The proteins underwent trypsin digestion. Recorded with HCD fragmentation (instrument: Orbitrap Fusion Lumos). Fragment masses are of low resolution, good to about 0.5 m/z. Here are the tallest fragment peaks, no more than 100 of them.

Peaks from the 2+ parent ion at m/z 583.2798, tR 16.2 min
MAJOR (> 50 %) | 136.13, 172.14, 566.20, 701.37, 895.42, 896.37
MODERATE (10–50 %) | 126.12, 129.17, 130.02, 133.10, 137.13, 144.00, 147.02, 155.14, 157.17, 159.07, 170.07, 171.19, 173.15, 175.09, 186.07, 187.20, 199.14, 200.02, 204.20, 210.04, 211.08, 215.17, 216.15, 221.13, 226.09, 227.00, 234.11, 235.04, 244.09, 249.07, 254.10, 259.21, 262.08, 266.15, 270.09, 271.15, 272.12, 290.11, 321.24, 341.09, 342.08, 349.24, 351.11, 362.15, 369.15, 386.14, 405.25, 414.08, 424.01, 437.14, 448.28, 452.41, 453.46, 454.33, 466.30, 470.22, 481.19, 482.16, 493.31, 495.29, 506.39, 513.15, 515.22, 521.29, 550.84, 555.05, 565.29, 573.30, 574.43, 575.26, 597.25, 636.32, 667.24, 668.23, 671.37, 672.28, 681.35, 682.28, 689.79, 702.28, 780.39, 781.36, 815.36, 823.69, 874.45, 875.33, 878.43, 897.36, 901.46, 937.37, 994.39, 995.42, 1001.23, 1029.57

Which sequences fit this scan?
NGVDVSTQMSK
Estimated probability: 99%

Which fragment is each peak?
y1-H2O: 129.17
a2: 144.00
y1: 147.02
b2-NH3: 155.14
b2: 172.14
y2-H2O: 216.15
y2: 234.11
b3-NH3: 254.10
b3: 271.15
b4-NH3: 369.15
b4: 386.14
y4: 493.31
precursor-H2O²⁺: 574.43
y6: 681.35
y6 M+1: 682.28
y7: 780.39
y7 M+1: 781.36
y8: 895.42
y8 M+1: 896.37